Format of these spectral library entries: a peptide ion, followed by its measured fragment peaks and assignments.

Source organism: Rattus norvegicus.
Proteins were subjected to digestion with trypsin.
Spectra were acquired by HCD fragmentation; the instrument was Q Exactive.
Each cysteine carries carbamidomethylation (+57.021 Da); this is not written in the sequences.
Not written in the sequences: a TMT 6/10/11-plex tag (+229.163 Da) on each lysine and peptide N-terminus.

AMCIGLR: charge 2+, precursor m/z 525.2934
[112.087,6] (immonium R-NH3)
[115.087,4]
[116.016,2]
[116.070,4]
[120.081,5]
[133.043,4] (immonium C(cam))
[143.118,6]
[156.113,4]
[158.092,18] (y1-NH3)
[171.112,2]
[173.149,6]
[175.119,42] (y1)
[175.156,2]
[186.152,5]
[230.170,54] (whole tag)
[271.176,2] (y2-NH3)
[273.212,9] (a1)
[292.077,4]
[296.642,4]
[301.207,8] (b1)
[305.159,4]
[315.259,12]
[328.196,6] (y3-NH3)
[329.237,2]
[331.217,2]
[339.186,3]
[343.254,14]
[345.223,2] (y3)
[376.276,10]
[432.248,13] (b2)
[441.280,2] (y4-NH3)
[451.798,5]
[458.305,9] (y4)
[487.307,7]
[489.358,4]
[493.344,100]
[497.326,2]
[501.267,4]
[517.828,5]
[560.395,4]
[564.284,6] (a3)
[572.393,5]
[592.278,29] (b3)
[600.393,8]
[610.412,3]
[617.417,2]
[618.338,2] (y5)
[643.434,14]
[677.363,4] (a4)
[705.362,8] (b4)
[707.418,4]
[728.444,4]
[749.382,8] (y6)
[756.517,2]
[762.384,20] (b5)
[820.408,4]
[827.548,5]
[828.556,11]
[830.562,11]
[831.562,15]
[877.429,4]
[893.447,4]
[894.453,22]
[895.454,43]
Confidence: 0.99

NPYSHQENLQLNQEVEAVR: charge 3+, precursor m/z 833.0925
[101.071,21] (immonium Q)
[110.071,100] (immonium H)
[175.119,50] (y1)
[230.170,28] (whole tag)
[258.108,13] (int(QE))
[272.171,14]
[274.187,8] (y2)
[316.217,9] (a1)
[344.213,50] (b1)
[345.225,23] (y3)
[355.124,14]
[356.166,9]
[372.150,12] (int(QEN))
[400.063,8]
[400.715,14]
[405.709,11] (b5-H2O++)
[414.713,23] (b5++)
[423.227,43]
[464.744,12]
[465.248,13]
[474.266,12] (y4)
[478.743,40] (b6++)
[543.264,39] (b7++)
[543.766,39] (b7++ iso1)
[573.238,18]
[573.335,21] (y5)
[576.334,10] (a3)
[577.774,13]
[586.287,14]
[591.774,23] (b8-NH3++)
[600.285,58] (b8++)
[600.786,70] (b8++ iso1)
[604.328,27] (b3)
[634.319,10]
[656.827,32] (b9++)
[657.328,36] (b9++ iso1)
[663.364,8] (a4)
[673.351,16] (b4-H2O)
[691.360,69] (b4)
[702.378,14] (y6)
[711.320,9]
[712.346,8] (b10-NH3++)
[712.845,10] (b10-NH3++ iso1)
[720.855,11] (b10++)
[721.357,13] (b10++ iso1)
[723.377,15]
[794.413,8]
[800.422,14] (a5)
[810.410,10] (b5-H2O)
[813.410,8] (y7-NH3)
[828.419,38] (b5)
[840.362,12]
[881.447,9]
[944.477,44] (y8)
[955.447,8]
[956.459,9]
[968.473,9]
[1057.561,37] (y9)
[1097.522,9]
[1168.599,18] (y10-NH3)
[1185.621,28] (y10)
[1298.706,13] (y11)
[1412.746,14] (y12)
[1542.798,17]
Confidence: 0.99

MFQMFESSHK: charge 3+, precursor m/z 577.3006
[101.071,7] (immonium Q)
[102.055,17] (immonium E)
[104.053,9] (immonium M)
[110.072,54] (immonium H)
[114.175,4]
[120.081,100] (immonium F)
[133.436,4]
[135.106,4]
[136.075,9]
[145.098,4]
[156.077,8]
[162.249,4]
[165.102,6]
[173.149,5]
[181.460,4]
[197.353,4]
[230.170,77] (whole tag)
[251.898,4]
[257.171,62] (y2++)
[269.847,4]
[291.685,4] (y3-H2O++)
[300.688,6] (y3++)
[318.672,8]
[361.210,22] (b1)
[375.522,4]
[376.276,86] (y1)
[399.555,18]
[399.617,19]
[399.647,26]
[399.676,9]
[399.698,16]
[399.719,6] (y5-H2O++)
[433.298,5]
[480.281,8] (a2)
[507.275,5]
[508.277,37] (b2)
[513.334,40] (y2)
[525.304,16]
[571.292,5] (prec-H2O+++)
[600.364,21] (y3)
[608.342,5] (a3)
[626.935,4]
[636.337,89] (b3)
[674.357,5]
[687.399,33] (y4)
[739.381,5] (a4)
[742.494,4]
[755.490,5]
[767.377,69] (b4)
[816.437,15] (y5)
[850.250,4]
[864.287,4]
[883.686,4]
[887.448,5]
[894.019,4]
[897.420,5] (b5-NH3)
[914.440,8] (b5)
[963.506,6] (y6)
[1043.485,16] (b6)
[1557.523,4]
[1755.315,6]
Confidence: 0.99

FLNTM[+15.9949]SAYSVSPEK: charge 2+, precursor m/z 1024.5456
[110.335,3]
[110.339,3]
[136.076,3] (immonium Y)
[173.150,5]
[175.119,3]
[176.160,2]
[186.153,2]
[188.159,2]
[230.170,67] (whole tag)
[238.368,3]
[349.244,20] (a1)
[356.108,9]
[359.247,2] (y1-NH3)
[367.270,10]
[376.275,35] (y1)
[377.238,34] (b1)
[399.749,3]
[400.022,10]
[400.055,5]
[400.077,7]
[400.099,3]
[400.275,2]
[462.326,8] (a2)
[490.322,19] (b2)
[505.320,2] (y2)
[533.365,3]
[602.371,43] (y3)
[604.365,18] (b3)
[621.388,2]
[677.416,3] (a4)
[689.402,28] (y4)
[705.414,11] (b4)
[788.462,11] (y5)
[857.486,2] (y6-H2O)
[875.495,12] (y6)
[918.522,2]
[946.510,7]
[961.510,3]
[971.029,3]
[984.032,6]
[984.524,10]
[993.043,100]
[1017.528,3]
[1038.563,7] (y7)
[1109.583,7] (b8-CH4SO)
[1110.593,10]
[1179.606,3] (y9-NH3)
[1196.620,10] (b9-CH4SO)
[1197.625,10] (b9-CH4SO iso1)
[1253.651,5]
[1254.651,9]
[1277.658,2]
[1278.664,7]
[1280.664,6]
[1295.675,2] (b10-CH4SO)
[1381.714,3]
[1383.707,6]
[1495.747,6]
[1607.834,2]
[1608.827,3]
[1609.808,2]
[1826.939,8]
[1829.938,6]
[1882.199,2]
Confidence: 0.99